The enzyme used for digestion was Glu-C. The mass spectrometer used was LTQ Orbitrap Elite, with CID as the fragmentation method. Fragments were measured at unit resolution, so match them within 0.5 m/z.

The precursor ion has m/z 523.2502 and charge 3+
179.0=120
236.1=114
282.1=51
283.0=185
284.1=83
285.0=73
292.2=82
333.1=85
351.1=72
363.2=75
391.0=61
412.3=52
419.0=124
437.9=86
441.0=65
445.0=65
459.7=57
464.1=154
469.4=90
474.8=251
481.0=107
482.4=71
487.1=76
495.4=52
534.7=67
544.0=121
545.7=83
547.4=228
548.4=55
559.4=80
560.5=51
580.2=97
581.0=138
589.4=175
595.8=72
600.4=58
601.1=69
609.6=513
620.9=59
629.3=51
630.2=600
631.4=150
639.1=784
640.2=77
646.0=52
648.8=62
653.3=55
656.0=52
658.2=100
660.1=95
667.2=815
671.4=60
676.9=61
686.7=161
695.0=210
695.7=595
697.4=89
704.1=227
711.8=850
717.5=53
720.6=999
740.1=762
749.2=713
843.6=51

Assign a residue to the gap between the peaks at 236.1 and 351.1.
Measured gap 115.0 versus residue mass 115.0: a match to aspartate (D).

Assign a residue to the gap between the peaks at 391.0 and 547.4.
The step is 156.4; arginine (R) has residue mass 156.1 and matches it.

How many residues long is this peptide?
The peptide is 14 residues long.

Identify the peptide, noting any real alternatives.
1) AGYVRPKNSLMDGC[+57.0215] (confidence 99%)

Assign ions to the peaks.
mz,ion
720.6,y12(2+)
667.2,b12(2+)
639.1,y11(2+)
749.2,y13(2+)
695.7,b13(2+)
609.6,b11(2+)
547.4,b5
589.4,y10(2+)
464.1,y4-H2O or b13(3+)
544.0,b10(2+)
179.0,y1
236.1,y2
333.1,y3-H2O
292.2,b3
351.1,y3
391.0,b4
548.4,b5 M+1

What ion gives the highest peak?
For m/z 720.6, the assignment is y12(2+): the last 12 residues (YVRPKNSLMDGC), charge 2+.

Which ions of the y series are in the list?
y1, y2, y3, y10, y11, y12 and y13.